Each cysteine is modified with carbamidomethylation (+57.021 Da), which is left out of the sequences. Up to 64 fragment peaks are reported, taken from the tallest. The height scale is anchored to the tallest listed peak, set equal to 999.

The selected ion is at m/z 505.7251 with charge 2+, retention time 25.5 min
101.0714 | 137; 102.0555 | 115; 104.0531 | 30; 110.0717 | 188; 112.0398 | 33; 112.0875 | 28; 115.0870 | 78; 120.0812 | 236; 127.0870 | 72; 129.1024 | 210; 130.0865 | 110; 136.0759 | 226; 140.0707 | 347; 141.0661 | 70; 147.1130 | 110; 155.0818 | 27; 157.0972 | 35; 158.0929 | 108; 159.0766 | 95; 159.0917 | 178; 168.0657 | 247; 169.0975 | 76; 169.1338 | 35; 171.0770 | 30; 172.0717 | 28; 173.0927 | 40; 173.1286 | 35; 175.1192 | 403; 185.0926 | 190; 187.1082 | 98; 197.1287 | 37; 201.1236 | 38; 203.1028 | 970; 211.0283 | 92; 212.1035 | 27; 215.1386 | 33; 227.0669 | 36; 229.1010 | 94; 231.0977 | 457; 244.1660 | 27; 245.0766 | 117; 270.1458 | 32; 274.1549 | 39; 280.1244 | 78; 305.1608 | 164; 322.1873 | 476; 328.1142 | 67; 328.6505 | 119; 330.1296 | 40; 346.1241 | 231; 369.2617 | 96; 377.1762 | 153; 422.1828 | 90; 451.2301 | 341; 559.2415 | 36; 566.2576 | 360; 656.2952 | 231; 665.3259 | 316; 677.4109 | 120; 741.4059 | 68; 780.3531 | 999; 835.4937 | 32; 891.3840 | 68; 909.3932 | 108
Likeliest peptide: TEDVDEFR, probability 99%
Modifications: none; Elemental formula: C42H63N11O18; Theoretical neutral mass: 1009.4353 Da; Explained intensity: 58%; Observed mass: 1009.436 Da; Peptide ends: one end was not made by the enzyme; Order not shown by the fragments: none
Peak annotations:
780.35: y6
203.10: a2
322.19: y2
231.10: b2
175.12: y1
566.26: y4
451.23: y3
665.33: y5
120.08: F immonium
346.12: b3
305.16: y2-NH3
245.08: internal ED
102.06: E immonium
158.09: y1-NH3
909.39: y7
891.38: y7-H2O
328.11: b3-H2O
330.13: internal DVD
227.07: internal ED-H2O
112.09: R-NH3 immonium

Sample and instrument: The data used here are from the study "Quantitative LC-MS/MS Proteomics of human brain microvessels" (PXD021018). Species sampled: Homo sapiens. Recorded for this sample: material: brain microvessels; extract: tryptic peptides (FASP). Protease used: trypsin. The instrument in this experiment was Q Exactive HF; ions were fragmented by HCD.